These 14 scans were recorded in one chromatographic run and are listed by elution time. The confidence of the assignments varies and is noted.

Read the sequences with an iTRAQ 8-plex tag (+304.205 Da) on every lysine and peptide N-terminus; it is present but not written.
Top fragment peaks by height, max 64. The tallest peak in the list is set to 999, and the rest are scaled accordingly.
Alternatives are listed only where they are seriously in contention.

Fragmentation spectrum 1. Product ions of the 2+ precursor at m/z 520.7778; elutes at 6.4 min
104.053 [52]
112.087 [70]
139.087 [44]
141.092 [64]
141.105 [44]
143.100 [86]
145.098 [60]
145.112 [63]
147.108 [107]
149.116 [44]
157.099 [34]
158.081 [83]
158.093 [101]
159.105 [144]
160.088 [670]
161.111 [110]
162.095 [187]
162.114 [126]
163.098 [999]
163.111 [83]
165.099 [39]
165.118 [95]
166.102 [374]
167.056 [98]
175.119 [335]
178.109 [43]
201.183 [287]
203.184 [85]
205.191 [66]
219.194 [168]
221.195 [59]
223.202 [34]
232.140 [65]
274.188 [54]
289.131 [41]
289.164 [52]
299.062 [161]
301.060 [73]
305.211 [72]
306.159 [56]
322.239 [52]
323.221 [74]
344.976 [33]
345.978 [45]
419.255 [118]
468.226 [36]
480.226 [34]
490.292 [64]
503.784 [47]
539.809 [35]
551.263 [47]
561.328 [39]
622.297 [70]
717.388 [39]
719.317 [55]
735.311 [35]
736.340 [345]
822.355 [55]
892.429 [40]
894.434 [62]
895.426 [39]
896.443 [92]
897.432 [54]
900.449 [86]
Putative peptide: NAASSMR
Estimated confidence: fairly high
Monoisotopic mass: 1039.5387 Da; Mass error: +2.2 ppm; Share of listed intensity explained: 16%; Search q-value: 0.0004; Species: Acanthochromis polyacanthus
Annotation: 175.119 y(1) | 419.255 b(1) | 158.093 y(1)-NH3 | 305.211 intact tag | 112.087 immonium R-NH3 | 622.297 y(6) | 490.292 b(2) | 306.159 y(2) | 104.053 immonium M | 551.263 y(5) | 289.131 y(2)-NH3 | 561.328 b(3) | 717.388 b(5)-H2O | 480.226 y(4)

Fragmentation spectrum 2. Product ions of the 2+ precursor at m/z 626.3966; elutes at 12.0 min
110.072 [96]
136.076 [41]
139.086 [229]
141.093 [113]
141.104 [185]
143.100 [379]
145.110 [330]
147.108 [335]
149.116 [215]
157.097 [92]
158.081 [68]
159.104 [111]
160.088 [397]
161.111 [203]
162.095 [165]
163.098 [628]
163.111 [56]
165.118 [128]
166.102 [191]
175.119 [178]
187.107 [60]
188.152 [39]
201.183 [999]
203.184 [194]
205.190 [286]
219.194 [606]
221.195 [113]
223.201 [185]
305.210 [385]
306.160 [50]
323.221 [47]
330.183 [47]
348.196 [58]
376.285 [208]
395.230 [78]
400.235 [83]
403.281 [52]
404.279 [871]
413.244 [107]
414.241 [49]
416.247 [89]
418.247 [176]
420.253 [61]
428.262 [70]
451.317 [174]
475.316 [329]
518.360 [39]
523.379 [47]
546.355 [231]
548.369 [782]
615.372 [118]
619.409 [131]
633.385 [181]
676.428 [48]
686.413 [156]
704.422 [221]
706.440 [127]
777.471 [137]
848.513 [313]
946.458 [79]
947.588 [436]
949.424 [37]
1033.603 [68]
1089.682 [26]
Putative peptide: VAASAPK
Estimated confidence: high
Monoisotopic mass: 1250.7808 Da; Mass error: -1.7 ppm; Share of listed intensity explained: 36%; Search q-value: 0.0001
Annotation: 404.279 b(1) | 548.369 y(2) | 305.210 intact tag | 475.316 b(2) | 848.513 y(6) | 546.355 b(3) | 704.422 b(5) | 376.285 a(1) | 633.385 b(4) | 451.317 y(1) | 686.413 b(5)-H2O | 777.471 y(5) | 619.409 y(3) | 706.440 y(4) | 615.372 b(4)-H2O | 416.247 y(6)-NH3^2 | 676.428 a(5) | 518.360 a(3)

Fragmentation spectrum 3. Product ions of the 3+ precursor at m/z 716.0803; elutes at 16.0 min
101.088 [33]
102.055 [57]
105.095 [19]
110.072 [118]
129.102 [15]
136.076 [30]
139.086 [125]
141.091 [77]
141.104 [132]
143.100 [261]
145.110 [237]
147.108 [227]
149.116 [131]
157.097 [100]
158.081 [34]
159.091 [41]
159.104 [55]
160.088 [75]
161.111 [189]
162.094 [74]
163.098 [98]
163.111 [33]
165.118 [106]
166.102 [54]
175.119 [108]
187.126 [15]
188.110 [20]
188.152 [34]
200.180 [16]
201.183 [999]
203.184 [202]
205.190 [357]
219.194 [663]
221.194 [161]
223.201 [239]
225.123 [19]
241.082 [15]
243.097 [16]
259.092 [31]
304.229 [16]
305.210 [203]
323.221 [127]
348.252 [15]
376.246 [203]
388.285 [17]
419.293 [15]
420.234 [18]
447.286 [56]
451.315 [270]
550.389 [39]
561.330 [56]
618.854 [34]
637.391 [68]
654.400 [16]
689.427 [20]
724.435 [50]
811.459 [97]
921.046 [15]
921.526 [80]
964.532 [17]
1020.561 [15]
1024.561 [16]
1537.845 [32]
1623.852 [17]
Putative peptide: AANKENVSSWK
Estimated confidence: fairly high
Monoisotopic mass: 2145.2310 Da; Mass error: -5.6 ppm; Share of listed intensity explained: 18%; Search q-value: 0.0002; Species: Acanthochromis polyacanthus
Annotation: 451.315 y(1) | 305.210 intact tag | 376.246 b(1) | 811.459 y(4) | 637.391 y(2) | 102.055 immonium E | 561.330 b(3) | 447.286 b(2) | 724.435 y(3) | 159.091 immonium W | 618.854 b(6)^2 | 1024.561 y(6) | 348.252 a(1) | 419.293 a(2)

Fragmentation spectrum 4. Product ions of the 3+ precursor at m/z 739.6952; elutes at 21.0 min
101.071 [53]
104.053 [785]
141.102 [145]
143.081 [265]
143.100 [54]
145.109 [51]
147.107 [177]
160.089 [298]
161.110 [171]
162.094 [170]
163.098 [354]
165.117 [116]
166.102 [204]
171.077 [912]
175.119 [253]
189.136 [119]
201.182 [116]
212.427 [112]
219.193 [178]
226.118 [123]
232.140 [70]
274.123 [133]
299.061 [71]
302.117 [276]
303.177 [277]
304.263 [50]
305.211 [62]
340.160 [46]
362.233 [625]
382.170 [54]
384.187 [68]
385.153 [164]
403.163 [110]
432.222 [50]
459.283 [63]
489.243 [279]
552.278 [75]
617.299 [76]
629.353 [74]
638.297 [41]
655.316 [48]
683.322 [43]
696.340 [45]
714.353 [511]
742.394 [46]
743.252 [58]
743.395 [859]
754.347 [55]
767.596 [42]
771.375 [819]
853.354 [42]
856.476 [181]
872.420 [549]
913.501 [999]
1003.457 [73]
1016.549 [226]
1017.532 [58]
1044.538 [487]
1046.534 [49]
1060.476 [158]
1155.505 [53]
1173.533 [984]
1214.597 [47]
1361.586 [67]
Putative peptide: GPP[Oxidation]GNIGMP[Oxidation]GMTGPQGEAGR
Estimated confidence: low
Close rivals: GPP[Oxidation]GNIGMPGM[Oxidation]TGPQGEAGR (low)
Same sequence; the site is what is uncertain.
Species: Acanthochromis polyacanthus
Annotation, taking the likeliest candidate: 913.501 b(7) | 1173.533 y(12) | 171.077 int. P[Oxidation]G | 743.395 b(5) | 771.375 y(8) | 104.053 immonium M | 362.233 b(1) | 872.420 y(9) | 714.353 y(7) | 1044.538 b(8) | 489.243 y(5) | 303.177 y(3) | 302.117 int. GMP[Oxidation] | 143.081 int. P[Oxidation]G-CO | 175.119 y(1) | 1016.549 a(8) | 856.476 b(6) | 1060.476 y(11) | 226.118 int. PQ | 403.163 int. P[Oxidation]GMT | 617.299 y(6) | 552.278 int. PP[Oxidation]GNIG | 629.353 b(4) | 1003.457 y(10) | 232.140 y(2) | 384.187 int. TGPQ | 1361.586 y(14) | 459.283 b(2) | 305.211 intact tag | 754.347 y(8)-NH3 | 382.170 int. PP[Oxidation]GN | 101.071 immonium Q | 1155.505 y(12)-H2O | 432.222 y(4) | 1214.597 b(10) | 340.160 int. GPQG | 696.340 y(7)-H2O

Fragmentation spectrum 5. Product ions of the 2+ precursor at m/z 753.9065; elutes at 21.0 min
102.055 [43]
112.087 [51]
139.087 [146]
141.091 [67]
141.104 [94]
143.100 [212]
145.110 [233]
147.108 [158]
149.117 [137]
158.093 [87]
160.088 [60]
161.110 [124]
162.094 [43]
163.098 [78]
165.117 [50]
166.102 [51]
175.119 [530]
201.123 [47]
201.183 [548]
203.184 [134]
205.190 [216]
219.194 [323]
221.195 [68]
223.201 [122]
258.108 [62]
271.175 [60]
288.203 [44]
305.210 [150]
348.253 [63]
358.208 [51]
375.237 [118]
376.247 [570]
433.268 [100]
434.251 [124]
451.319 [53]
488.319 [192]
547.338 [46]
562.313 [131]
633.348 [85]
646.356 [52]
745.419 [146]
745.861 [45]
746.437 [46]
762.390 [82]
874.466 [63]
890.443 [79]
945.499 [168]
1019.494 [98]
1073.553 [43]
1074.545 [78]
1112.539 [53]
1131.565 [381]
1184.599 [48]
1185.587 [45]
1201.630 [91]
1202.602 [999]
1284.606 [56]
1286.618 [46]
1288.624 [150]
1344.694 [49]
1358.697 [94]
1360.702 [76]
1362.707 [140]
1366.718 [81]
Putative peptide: AGEAEQELSLR
Estimated confidence: high
Monoisotopic mass: 1505.7992 Da; Mass error: -0.5 ppm; Share of listed intensity explained: 38%; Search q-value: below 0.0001
Annotation: 376.247 b(1) | 175.119 y(1) | 1131.565 y(10) | 488.319 y(4) | 945.499 y(8) | 745.419 y(6) | 562.313 b(3) | 375.237 y(3) | 433.268 b(2) | 1019.494 b(7) | 158.093 y(1)-NH3 | 633.348 b(4) | 762.390 b(5) | 890.443 b(6) | 1074.545 y(9) | 348.253 a(1) | 874.466 y(7) | 258.108 int. EQ | 271.175 y(2)-NH3 | 112.087 immonium R-NH3 | 358.208 y(3)-NH3 | 201.123 int. LS | 288.203 y(2) | 102.055 immonium E

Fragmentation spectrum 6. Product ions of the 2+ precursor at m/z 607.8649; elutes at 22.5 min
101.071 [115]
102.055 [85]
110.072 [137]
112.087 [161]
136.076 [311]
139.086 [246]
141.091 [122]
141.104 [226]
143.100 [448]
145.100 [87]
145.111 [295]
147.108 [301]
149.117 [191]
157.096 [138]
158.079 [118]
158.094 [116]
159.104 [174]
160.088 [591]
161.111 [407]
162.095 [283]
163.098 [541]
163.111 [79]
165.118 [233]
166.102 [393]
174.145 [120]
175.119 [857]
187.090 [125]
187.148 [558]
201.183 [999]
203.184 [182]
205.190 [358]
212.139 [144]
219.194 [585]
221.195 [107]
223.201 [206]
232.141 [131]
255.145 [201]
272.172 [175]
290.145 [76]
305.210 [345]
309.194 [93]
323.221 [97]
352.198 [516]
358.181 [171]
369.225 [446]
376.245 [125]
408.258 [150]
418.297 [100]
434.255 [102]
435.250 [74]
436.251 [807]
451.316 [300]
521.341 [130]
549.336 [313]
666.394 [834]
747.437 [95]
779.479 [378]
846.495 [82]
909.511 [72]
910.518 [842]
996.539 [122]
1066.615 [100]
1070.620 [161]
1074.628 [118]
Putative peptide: MLPTVPPR
Estimated confidence: high
Monoisotopic mass: 1213.7160 Da; Mass error: -0.6 ppm; Share of listed intensity explained: 32%; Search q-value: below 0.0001; Species: Acanthochromis polyacanthus
Annotation: 175.119 y(1) | 666.394 y(6) | 436.251 b(1) | 352.198 y(3)-NH3 | 369.225 y(3) | 779.479 y(7) | 305.210 intact tag | 549.336 b(2) | 255.145 y(2)-NH3 | 272.172 y(2) | 112.087 immonium R-NH3 | 408.258 a(1) | 521.341 a(2) | 158.094 y(1)-NH3 | 747.437 b(4)

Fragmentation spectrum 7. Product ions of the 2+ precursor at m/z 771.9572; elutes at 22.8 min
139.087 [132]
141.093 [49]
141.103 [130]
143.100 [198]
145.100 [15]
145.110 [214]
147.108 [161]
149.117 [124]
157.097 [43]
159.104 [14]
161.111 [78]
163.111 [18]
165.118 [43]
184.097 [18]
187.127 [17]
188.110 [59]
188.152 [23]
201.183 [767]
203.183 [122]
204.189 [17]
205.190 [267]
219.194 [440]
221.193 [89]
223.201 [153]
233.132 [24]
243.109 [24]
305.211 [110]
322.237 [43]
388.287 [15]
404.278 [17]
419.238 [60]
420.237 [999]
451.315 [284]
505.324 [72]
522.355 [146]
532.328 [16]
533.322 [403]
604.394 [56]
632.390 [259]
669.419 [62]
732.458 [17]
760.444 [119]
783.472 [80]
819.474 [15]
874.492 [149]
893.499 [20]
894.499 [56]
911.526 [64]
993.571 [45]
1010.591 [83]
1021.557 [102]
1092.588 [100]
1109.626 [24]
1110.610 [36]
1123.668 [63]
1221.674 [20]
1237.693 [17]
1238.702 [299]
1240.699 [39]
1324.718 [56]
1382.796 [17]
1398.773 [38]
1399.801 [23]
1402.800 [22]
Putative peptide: DIVQNFAK
Estimated confidence: high
Monoisotopic mass: 1541.9027 Da; Mass error: -1.8 ppm; Share of listed intensity explained: 45%; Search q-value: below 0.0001; Species: Acanthochromis polyacanthus
Annotation: 420.237 b(1) | 533.322 b(2) | 451.315 y(1) | 632.390 b(3) | 874.492 b(5) | 522.355 y(2) | 760.444 b(4) | 305.211 intact tag | 1021.557 b(6) | 1092.588 b(7) | 1010.591 y(6) | 783.472 y(4) | 505.324 a(2) | 911.526 y(5) | 1123.668 y(7) | 669.419 y(3) | 604.394 a(3) | 894.499 y(5)-NH3 | 993.571 y(6)-NH3 | 243.109 int. QN | 732.458 a(4)

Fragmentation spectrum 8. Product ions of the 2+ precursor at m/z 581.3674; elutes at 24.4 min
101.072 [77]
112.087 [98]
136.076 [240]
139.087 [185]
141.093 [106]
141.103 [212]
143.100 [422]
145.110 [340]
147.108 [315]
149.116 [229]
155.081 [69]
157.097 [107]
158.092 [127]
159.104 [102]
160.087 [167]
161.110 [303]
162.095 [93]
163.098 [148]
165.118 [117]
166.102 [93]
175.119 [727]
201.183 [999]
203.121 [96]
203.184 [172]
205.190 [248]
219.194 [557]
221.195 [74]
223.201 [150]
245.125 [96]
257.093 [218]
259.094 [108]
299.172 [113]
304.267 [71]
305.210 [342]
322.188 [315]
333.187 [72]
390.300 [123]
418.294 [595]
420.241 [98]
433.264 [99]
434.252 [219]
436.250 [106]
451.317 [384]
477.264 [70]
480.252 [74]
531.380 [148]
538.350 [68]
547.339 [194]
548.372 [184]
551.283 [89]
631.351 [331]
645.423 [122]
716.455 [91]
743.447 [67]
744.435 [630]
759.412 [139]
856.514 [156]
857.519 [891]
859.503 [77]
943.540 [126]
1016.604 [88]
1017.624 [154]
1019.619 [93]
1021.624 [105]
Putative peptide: IIGQLASR
Estimated confidence: high
Monoisotopic mass: 1160.7184 Da; Mass error: +1.6 ppm; Share of listed intensity explained: 27%; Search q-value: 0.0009
Annotation: 175.119 y(1) | 744.435 y(7) | 418.294 b(1) | 305.210 intact tag | 631.351 y(6) | 531.380 b(2) | 158.092 y(1)-NH3 | 390.300 a(1) | 299.172 int. IGQ | 112.087 immonium R-NH3 | 245.125 y(2)-NH3 | 716.455 b(4) | 101.072 immonium Q | 333.187 y(3)

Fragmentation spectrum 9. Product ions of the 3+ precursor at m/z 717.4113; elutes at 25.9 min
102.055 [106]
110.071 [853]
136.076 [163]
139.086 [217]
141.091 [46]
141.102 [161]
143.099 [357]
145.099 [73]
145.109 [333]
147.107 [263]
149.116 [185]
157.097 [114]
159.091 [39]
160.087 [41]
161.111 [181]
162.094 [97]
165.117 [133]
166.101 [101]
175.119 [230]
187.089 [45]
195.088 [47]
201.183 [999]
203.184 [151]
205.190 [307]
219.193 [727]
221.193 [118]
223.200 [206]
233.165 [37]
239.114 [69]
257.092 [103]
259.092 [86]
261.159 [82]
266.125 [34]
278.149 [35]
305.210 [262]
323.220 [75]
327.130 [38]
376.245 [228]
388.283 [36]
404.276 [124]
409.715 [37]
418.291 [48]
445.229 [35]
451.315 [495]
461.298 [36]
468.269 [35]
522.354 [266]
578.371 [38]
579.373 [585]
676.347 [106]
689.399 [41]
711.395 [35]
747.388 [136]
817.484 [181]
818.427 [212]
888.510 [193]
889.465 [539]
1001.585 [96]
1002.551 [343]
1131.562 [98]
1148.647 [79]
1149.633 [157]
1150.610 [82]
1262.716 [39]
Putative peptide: AGNEAAALFLATHGAK
Estimated confidence: high
Monoisotopic mass: 2149.2105 Da; Mass error: +0.7 ppm; Share of listed intensity explained: 43%; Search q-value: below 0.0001; Species: Acanthochromis polyacanthus
Annotation: 110.071 immonium H | 579.373 y(3) | 889.465 b(7) | 451.315 y(1) | 1002.551 b(8) | 522.354 y(2) | 305.210 intact tag | 376.245 b(1) | 818.427 b(6) | 888.510 y(6) | 817.484 y(5) | 1149.633 b(9) | 747.388 b(5) | 676.347 b(4) | 102.055 immonium E | 1001.585 y(7) | 1148.647 y(8) | 1262.716 b(10) | 711.395 precursor-H2O^3 | 266.125 int. HGA

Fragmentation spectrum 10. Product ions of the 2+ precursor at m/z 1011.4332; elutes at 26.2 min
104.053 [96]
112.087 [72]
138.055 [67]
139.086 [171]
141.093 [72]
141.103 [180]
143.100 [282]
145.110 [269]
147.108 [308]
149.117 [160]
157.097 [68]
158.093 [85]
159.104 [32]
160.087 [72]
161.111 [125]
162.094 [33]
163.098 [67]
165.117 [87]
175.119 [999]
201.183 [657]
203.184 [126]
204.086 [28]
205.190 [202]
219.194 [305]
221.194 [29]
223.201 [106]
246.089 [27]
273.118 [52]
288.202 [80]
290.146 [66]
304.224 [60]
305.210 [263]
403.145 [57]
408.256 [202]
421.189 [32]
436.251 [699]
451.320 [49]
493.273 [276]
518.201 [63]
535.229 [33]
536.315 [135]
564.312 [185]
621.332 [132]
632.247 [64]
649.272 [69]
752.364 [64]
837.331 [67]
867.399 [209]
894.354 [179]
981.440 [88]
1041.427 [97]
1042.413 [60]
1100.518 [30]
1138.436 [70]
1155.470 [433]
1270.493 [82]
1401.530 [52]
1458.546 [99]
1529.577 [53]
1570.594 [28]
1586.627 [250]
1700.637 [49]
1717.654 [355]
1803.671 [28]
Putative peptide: MGAGMDNFGGMNNMDR
Estimated confidence: high
Monoisotopic mass: 2020.8530 Da; Mass error: -0.6 ppm; Share of listed intensity explained: 56%; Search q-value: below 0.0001; Species: Acanthochromis polyacanthus
Annotation: 175.119 y(1) | 436.251 b(1) | 1155.470 y(10) | 493.273 b(2) | 305.210 intact tag | 1586.627 y(15) | 867.399 b(6) | 408.256 a(1) | 564.312 b(3) | 894.354 y(8) | 536.315 a(3) | 621.332 b(4) | 1458.546 y(13) | 1041.427 y(9) | 104.053 immonium M | 981.440 b(7) | 158.093 y(1)-NH3 | 1270.493 y(11) | 112.087 immonium R-NH3 | 1138.436 y(10)-NH3 | 649.272 y(5) | 837.331 y(7) | 290.146 y(2) | 752.364 b(5) | 632.247 y(5)-NH3 | 518.201 y(4)-NH3 | 1529.577 y(14) | 273.118 y(2)-NH3 | 1401.530 y(12) | 535.229 y(4) | 421.189 y(3) | 246.089 int. MN

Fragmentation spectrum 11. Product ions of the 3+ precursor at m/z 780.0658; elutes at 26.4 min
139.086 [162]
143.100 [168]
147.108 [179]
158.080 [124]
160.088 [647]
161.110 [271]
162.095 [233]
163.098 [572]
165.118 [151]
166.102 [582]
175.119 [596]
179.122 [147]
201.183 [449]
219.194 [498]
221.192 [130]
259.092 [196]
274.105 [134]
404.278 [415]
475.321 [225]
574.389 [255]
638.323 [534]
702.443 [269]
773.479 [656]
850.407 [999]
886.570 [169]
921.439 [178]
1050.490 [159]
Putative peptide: VAVQAISADEEAPDYGSGVR
Estimated confidence: high
Monoisotopic mass: 2337.1755 Da; Mass error: +0.0 ppm; Share of listed intensity explained: 53%; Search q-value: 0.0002
Annotation: 850.407 y(8) | 773.479 b(5) | 175.119 y(1) | 638.323 y(6) | 404.278 b(1) | 702.443 b(4) | 574.389 b(3) | 475.321 b(2) | 259.092 int. EE | 921.439 y(9) | 886.570 b(6) | 1050.490 y(10) | 274.105 int. SAD

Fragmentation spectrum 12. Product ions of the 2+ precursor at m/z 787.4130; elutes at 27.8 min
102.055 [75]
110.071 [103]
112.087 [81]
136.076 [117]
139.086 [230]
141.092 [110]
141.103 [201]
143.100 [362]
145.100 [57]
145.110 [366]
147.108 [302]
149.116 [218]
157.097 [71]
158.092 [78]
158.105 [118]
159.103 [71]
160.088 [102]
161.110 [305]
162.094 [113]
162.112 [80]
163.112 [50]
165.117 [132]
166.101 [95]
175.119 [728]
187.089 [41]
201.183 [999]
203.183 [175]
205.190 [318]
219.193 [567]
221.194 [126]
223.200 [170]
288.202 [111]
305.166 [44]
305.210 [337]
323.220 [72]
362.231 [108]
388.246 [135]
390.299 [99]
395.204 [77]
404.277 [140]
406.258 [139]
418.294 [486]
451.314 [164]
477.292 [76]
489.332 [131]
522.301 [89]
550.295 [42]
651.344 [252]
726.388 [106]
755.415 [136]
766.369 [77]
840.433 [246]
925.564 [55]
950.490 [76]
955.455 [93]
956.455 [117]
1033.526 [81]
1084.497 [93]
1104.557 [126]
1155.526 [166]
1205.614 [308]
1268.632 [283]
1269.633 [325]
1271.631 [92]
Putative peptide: TAM[Oxidation]ALDESLFR
Estimated confidence: fairly high
Monoisotopic mass: 1572.8124 Da; Mass error: -0.6 ppm; Share of listed intensity explained: 21%; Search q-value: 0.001
Annotation: 175.119 y(1) | 305.210 intact tag | 651.344 y(5) | 406.258 b(1) | 755.415 precursor-CH4SO^2 | 1104.557 y(10)-CH4SO | 522.301 y(4) | 112.087 immonium R-NH3 | 1033.526 y(9)-CH4SO | 158.092 y(1)-NH3 | 766.369 y(6) | 477.292 b(2) | 950.490 y(8) | 102.055 immonium E

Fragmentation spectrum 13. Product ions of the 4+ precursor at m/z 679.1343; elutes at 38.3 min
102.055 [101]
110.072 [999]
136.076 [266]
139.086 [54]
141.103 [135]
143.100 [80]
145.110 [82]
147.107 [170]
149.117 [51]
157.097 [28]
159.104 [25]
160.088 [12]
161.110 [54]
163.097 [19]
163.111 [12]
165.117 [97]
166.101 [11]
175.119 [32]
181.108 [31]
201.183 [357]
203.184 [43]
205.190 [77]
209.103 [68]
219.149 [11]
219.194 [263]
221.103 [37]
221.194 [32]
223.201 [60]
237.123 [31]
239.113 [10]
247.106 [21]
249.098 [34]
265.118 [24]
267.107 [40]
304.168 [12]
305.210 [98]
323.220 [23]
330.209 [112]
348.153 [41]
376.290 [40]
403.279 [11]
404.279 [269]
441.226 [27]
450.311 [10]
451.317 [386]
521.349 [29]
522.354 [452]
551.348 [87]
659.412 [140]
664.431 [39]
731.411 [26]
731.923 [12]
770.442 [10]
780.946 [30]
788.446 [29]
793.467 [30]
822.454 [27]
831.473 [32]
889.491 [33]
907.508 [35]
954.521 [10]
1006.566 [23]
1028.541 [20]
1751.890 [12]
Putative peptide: VFLENVIRDAVTYTEHAK
Estimated confidence: high
Monoisotopic mass: 2712.5060 Da; Mass error: +0.8 ppm; Share of listed intensity explained: 65%; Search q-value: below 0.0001
Annotation: 110.072 immonium H | 522.354 y(2) | 451.317 y(1) | 404.279 b(1) | 136.076 immonium Y | 659.412 y(3) | 330.209 y(3)^2 | 102.055 immonium E | 305.210 intact tag | 551.348 b(2) | 209.103 int. HA | 267.107 int. EH | 376.290 a(1) | 664.431 b(3) | 907.508 b(5) | 249.098 int. EH-H2O | 889.491 y(5) | 831.473 b(12)^2 | 237.123 int. TY-CO | 181.108 int. HA-CO | 780.946 b(11)^2 | 793.467 b(4) | 788.446 y(4) | 822.454 b(12)-H2O^2 | 731.411 b(10)^2 | 265.118 int. TY | 1006.566 b(6) | 247.106 int. TY-H2O | 239.113 int. EH-CO | 954.521 b(14)-H2O^2 | 770.442 y(4)-H2O

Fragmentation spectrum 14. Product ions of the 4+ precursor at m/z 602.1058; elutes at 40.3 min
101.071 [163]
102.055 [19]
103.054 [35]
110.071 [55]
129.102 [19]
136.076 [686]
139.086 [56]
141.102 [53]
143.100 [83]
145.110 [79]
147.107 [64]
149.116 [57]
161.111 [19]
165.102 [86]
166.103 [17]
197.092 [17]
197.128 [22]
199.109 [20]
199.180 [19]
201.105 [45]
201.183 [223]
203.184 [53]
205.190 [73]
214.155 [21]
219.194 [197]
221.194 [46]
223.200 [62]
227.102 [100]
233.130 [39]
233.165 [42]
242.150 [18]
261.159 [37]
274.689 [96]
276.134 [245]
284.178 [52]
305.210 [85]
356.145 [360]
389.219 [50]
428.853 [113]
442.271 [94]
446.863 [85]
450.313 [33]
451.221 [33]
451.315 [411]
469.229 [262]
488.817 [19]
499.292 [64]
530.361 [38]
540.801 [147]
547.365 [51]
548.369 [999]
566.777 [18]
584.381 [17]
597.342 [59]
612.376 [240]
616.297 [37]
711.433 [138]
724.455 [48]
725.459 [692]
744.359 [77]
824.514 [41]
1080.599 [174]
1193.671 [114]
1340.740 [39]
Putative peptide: HGIIPEELFQLLYPK
Estimated confidence: high
Monoisotopic mass: 2404.3980 Da; Mass error: -1.6 ppm; Share of listed intensity explained: 76%; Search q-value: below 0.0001; Species: Acanthochromis polyacanthus
Annotation: 548.369 y(2) | 725.459 b(4) | 136.076 immonium Y | 451.315 y(1) | 356.145 int. PEE | 469.229 int. IPEE | 276.134 int. FQ | 612.376 b(3) | 1080.599 b(7) | 101.071 immonium Q | 540.801 b(7)^2 | 711.433 y(3) | 1193.671 b(8) | 227.102 int. PE | 274.689 y(2)^2 | 442.271 b(1) | 305.210 intact tag | 744.359 int. PEELFQ | 499.292 b(2) | 597.342 b(8)^2 | 110.071 immonium H | 389.219 int. LFQ | 233.165 int. LF-CO | 824.514 y(4) | 1340.740 b(9) | 530.361 y(2)-H2O | 261.159 int. LF | 616.297 int. PEELF | 214.155 int. QL-CO | 199.109 int. PE-CO | 102.055 immonium E | 242.150 int. QL | 584.381 a(3)

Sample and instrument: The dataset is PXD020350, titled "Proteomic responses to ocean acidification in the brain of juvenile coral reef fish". Sample origin: Acanthochromis polyacanthus. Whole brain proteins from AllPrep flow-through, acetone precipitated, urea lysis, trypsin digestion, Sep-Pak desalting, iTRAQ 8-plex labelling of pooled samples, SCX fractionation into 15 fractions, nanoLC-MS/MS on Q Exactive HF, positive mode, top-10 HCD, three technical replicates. Sample details: material: whole brain; time: juvenile, 5 weeks old; extract: protein, tryptic peptides, SCX fractionated; mixed channels: control and elevated CO2 (short-term, long-term, inter-generational) for sensitive and tolerant parental phenotypes. enzyme=trypsin. These spectra were measured on Q Exactive HF.